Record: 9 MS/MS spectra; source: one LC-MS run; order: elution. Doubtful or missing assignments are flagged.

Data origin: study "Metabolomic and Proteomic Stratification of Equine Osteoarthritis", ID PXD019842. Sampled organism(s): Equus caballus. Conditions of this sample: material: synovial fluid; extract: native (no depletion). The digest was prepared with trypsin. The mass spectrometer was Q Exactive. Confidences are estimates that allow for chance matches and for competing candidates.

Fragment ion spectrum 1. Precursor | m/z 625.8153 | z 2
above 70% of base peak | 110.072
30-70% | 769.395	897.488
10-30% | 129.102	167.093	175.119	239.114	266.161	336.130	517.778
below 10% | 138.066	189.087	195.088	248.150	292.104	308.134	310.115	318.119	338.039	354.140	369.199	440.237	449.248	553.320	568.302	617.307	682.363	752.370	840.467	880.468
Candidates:
1. DTHKSEIAH[Carbamidomethyl]R, 90%
Chemical formula: C51H83N19O18; Matched intensity: 76%; Bonds covered: 9 of 9
Fragment ions: 110.072 is Imm-H, 175.119 is y1, 189.087 is a2, 239.114 is int TH, 266.161 is int HK, 336.130 is b3-H2O, 354.140 is b3, 369.199 is y2, 440.237 is y3, 449.248 is y7²⁺, 517.778 is y8²⁺, 553.320 is y4, 568.302 is y9²⁺, 617.307 is precursor-NH3²⁺, 682.363 is y5, 752.370 is y6-NH3, 769.395 is y6, 880.468 is y7-NH3, 897.488 is y7

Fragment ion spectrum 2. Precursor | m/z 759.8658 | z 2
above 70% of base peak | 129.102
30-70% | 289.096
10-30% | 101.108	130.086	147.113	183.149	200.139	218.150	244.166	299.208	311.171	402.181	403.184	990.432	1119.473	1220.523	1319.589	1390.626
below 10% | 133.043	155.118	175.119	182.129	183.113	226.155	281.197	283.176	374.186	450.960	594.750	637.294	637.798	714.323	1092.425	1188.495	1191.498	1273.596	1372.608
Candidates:
1. KAVTEFESC[Carbamidomethyl]NLAK with a sodium ion in place of a proton (+21.982 Da) (unlocalised), 90%
Fragment ions: 101.108 is a1, 129.102 is y1-H2O, 130.086 is y1-NH3, 133.043 is Imm-C(cam), 147.113 is y1, 182.129 is b2-H2O, 183.113 is b2-NH3, 200.139 is b2, 218.150 is y2, 281.197 is b3-H2O, 299.208 is b3, 594.750 is b10²⁺, 990.432 is y8, 1119.473 is y9, 1188.495 is b10, 1220.523 is y10, 1319.589 is y11, 1372.608 is b12, 1390.626 is y12

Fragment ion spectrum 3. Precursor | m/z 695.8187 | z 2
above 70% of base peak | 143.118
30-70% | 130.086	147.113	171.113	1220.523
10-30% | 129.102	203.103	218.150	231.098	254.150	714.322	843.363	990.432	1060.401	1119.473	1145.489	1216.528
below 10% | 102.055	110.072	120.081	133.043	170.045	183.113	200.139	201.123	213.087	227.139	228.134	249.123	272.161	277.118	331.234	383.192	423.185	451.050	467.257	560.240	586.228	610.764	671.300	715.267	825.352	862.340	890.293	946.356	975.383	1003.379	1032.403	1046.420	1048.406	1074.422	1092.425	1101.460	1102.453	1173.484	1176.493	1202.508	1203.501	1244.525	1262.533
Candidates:
1. AVTEFESC[Carbamidomethyl]NLAK and a sodium ion in place of a proton (+21.982 Da), position not fixed by the fragments, 90%
Fragment ions: 102.055 is Imm-E, 120.081 is Imm-F, 129.102 is y1-H2O, 130.086 is y1-NH3, 133.043 is Imm-C(cam), 143.118 is a2, 147.113 is y1, 171.113 is b2, 200.139 is y2-H2O, 201.123 is y2-NH3, 203.103 is int TE-CO, 213.087 is int TE-H2O, 218.150 is y2, 228.134 is int NL, 231.098 is int TE, 249.123 is int EF-CO, 254.150 is b3-H2O, 272.161 is b3, 277.118 is int EF, 331.234 is y3, 383.192 is b4-H2O, 560.240 is y9²⁺, 610.764 is y10²⁺, 825.352 is y7-H2O, 843.363 is y7, 946.356 is b8, 990.432 is y8, 1032.403 is a9, 1060.401 is b9, 1101.460 is y9-H2O, 1102.453 is y9-NH3, 1119.473 is y9, 1145.489 is a10, 1173.484 is b10, 1202.508 is y10-H2O, 1203.501 is y10-NH3, 1216.528 is a11, 1220.523 is y10, 1244.525 is b11

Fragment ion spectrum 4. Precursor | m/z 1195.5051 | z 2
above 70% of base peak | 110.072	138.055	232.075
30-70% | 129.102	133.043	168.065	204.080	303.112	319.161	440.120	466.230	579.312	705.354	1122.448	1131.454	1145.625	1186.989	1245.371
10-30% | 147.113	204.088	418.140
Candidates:
1. C[Carbamidomethyl]AADESAENC[Carbamidomethyl]DKSLHTLFGDK plus a sodium ion in place of a proton (+21.982 Da), site not determined, 40%
Fragment ions: 110.072 is Imm-H, 129.102 is y1-H2O, 133.043 is a1, 147.113 is y1, 204.080 is a2, 232.075 is b2, 303.112 is b3, 319.161 is y3, 440.120 is b4, 466.230 is y4, 579.312 is y5, 1122.448 is b20²⁺, 1145.625 is y10, 1186.989 is precursor-NH3²⁺, 1245.371 is b11

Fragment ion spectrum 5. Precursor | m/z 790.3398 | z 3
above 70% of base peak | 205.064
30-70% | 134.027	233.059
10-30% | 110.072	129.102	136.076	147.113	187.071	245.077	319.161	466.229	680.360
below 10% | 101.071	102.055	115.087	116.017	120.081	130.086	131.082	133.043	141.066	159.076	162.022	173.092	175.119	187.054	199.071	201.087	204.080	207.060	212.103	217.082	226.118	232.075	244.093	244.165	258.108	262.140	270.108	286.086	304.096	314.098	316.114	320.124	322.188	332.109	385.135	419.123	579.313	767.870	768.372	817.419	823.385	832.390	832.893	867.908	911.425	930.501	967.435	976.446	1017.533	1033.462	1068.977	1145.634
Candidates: none found

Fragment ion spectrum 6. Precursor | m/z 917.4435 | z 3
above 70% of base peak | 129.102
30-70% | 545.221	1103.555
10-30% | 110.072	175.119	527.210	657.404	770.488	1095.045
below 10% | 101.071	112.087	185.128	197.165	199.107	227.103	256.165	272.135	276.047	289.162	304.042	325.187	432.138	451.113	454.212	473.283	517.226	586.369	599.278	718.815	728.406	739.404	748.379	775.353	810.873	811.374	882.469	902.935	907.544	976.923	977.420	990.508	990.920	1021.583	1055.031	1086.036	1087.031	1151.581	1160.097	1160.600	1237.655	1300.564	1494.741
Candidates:
1. C[Pyro-carbamidomethyl]C[Carbamidomethyl]KLPESERLPC[Carbamidomethyl]SENHLALALNR, 90%
Matched intensity: 65%; Bonds covered: 16 of 22
Fragment ions: 110.072 is Imm-H, 112.087 is Imm-R-NH3, 175.119 is y1, 185.128 is int LA, 199.107 is int PE-CO, 227.103 is int PE, 256.165 is int ALA, 272.135 is y2-NH3, 276.047 is a2, 289.162 is y2, 304.042 is b2, 432.138 is b3, 473.283 is y4, 517.226 is a4, 527.210 is b4-H2O, 545.221 is b4, 586.369 is y5, 599.278 is int PESER, 657.404 is y6, 770.488 is y7, 882.469 is y15²⁺, 907.544 is y8, 990.508 is y17²⁺, 990.920 is b16²⁺, 1021.583 is y9, 1055.031 is y18²⁺, 1095.045 is y19-NH3²⁺, 1103.555 is y19²⁺, 1151.581 is y20-NH3²⁺, 1160.097 is y20²⁺, 1160.600 is y20²⁺ 13C, 1237.655 is y11, 1494.741 is y13

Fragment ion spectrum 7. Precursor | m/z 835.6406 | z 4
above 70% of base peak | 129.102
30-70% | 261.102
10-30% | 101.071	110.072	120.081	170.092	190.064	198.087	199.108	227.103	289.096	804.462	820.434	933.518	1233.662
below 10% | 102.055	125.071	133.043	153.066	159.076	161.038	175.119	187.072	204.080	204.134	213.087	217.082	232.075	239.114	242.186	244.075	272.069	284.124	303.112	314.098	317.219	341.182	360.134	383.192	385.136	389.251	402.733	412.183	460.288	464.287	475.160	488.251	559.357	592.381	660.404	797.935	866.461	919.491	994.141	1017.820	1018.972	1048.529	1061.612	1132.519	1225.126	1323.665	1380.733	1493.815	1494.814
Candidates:
1. [Carbamidomethyl]-C[Carbamidomethyl]AADESAENC[Carbamidomethyl]DKSLHTLFGDKLC[Carbamidomethyl]TVATLR, 60%
Fragment ions: 102.055 is Imm-E, 110.072 is Imm-H, 120.081 is Imm-F, 133.043 is Imm-C(cam), 159.076 is int SA, 175.119 is y1, 187.072 is int AD, 190.064 is a1, 217.082 is int ES, 239.114 is int HT, 242.186 is int KL, 261.102 is a2, 289.096 is b2, 360.134 is b3, 389.251 is y3, 460.288 is y4, 475.160 is b4, 559.357 is y5, 660.404 is y6, 797.935 is y14²⁺, 820.434 is y7, 866.461 is y15²⁺, 933.518 is y8, 994.141 is y26³⁺, 1017.820 is y27³⁺, 1061.612 is y9, 1225.126 is y21²⁺, 1233.662 is y11, 1380.733 is y12, 1493.815 is y13, 1494.814 is y13 13C

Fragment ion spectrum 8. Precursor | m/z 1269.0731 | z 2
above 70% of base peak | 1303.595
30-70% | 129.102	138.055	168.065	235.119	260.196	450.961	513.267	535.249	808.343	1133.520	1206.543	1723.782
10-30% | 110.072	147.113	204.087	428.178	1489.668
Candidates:
1. TGDPSGEGLPHWPAFDQNEGYLK with a sodium ion in place of a proton (+21.982 Da) (unlocalised), 40%
Fragment ions: 110.072 is Imm-H, 129.102 is y1-H2O, 147.113 is y1, 235.119 is int PH, 260.196 is y2, 428.178 is int PSGEG, 1206.543 is y10, 1303.595 is y11, 1489.668 is y12, 1723.782 is y14

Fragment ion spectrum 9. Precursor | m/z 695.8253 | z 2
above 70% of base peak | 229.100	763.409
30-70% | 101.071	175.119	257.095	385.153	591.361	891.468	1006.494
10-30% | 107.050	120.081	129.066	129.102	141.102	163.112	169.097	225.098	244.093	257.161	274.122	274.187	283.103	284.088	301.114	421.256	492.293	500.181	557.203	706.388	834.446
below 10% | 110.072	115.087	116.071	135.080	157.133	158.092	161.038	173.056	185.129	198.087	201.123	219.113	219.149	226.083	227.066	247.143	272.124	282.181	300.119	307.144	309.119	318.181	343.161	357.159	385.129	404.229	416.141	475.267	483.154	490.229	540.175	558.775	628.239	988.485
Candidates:
1. C[Carbamidomethyl]LQ[Ammonia-loss]DGAGDVAFVR, 75%
Fragment ions: 101.071 is int GA-CO, 120.081 is Imm-F, 129.066 is int GA, 158.092 is y1-NH3, 173.056 is int DG, 175.119 is y1, 219.113 is int AF, 219.149 is int FV-CO, 227.066 is int Q[Ammonia-loss]D, 244.093 is int DGA, 247.143 is int FV, 257.161 is y2-NH3, 272.124 is int GDV, 274.122 is b2, 274.187 is y2, 284.088 is int Q[Ammonia-loss]DG, 301.114 is int DGAG, 318.181 is int VAF, 343.161 is int AGDV, 357.159 is a3, 385.153 is b3, 404.229 is y3-NH3, 421.256 is y3, 475.267 is y4-NH3, 483.154 is b4-NH3, 492.293 is y4, 500.181 is b4, 540.175 is b5-NH3, 557.203 is b5, 591.361 is y5, 628.239 is b6, 706.388 is y6, 763.409 is y7, 834.446 is y8, 891.468 is y9, 988.485 is y10-H2O, 1006.494 is y10